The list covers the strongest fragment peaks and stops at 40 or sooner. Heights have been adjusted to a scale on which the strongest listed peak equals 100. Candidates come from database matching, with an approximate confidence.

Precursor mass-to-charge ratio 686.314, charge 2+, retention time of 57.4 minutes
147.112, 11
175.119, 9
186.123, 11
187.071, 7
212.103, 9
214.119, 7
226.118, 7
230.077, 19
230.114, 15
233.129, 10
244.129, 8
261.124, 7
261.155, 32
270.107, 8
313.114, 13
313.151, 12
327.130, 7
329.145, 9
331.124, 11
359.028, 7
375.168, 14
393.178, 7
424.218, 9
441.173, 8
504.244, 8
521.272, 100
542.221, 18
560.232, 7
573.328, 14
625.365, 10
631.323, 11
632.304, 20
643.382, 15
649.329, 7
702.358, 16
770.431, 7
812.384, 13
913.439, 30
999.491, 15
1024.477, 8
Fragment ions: 147.112 y1 +K, 261.155 y2 +N, 424.218 y3 +Y, 521.272 y4 +P, 649.329 y5 +Q, 812.384 y6 +Y, 913.439 y7 +T, 230.077 b2 +[+43.0058]-AD, 331.124 b3 +T, 560.232 b5 +QT, 244.129 y2-NH3, 504.244 y4-NH3, 632.304 y5-NH3, 1024.477 y8-NH3, 313.114 b3-H2O, 441.173 b4-H2O, 542.221 b5-H2O, 212.103 TQ-H2O internal, 226.118 QP internal, 230.114 TQ internal, 233.129 PY-CO internal, 261.124 PY internal, 375.168 PYN internal, 393.178 QTY internal
Peptide: [+43.0058]-ADTQTYQPYNK - high
Monoisotopic mass: 1370.6103 Da
Share of listed intensity explained: 70%
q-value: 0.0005
Protein match: Enhancer of rudimentary homolog (Erh, A0A8I6GLN9)
Species: Rattus norvegicus
Stretches of unproven order: A1-D2

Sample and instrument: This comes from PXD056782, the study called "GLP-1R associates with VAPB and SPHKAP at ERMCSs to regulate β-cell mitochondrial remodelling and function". The sample material stems from Rattus norvegicus. The study asks how the activated GLP-1 receptor in pancreatic beta cells links to mitochondrial remodelling. Anti-FLAG co-immunoprecipitates from rat INS-1 832/3 cells stably expressing SNAP/FLAG-tagged human GLP-1R were analysed by label-free LC-MS/MS to define receptor interactors under vehicle versus brief agonist stimulation. Enzyme: trypsin. Fragment spectra were generated by HCD and measured on Q Exactive.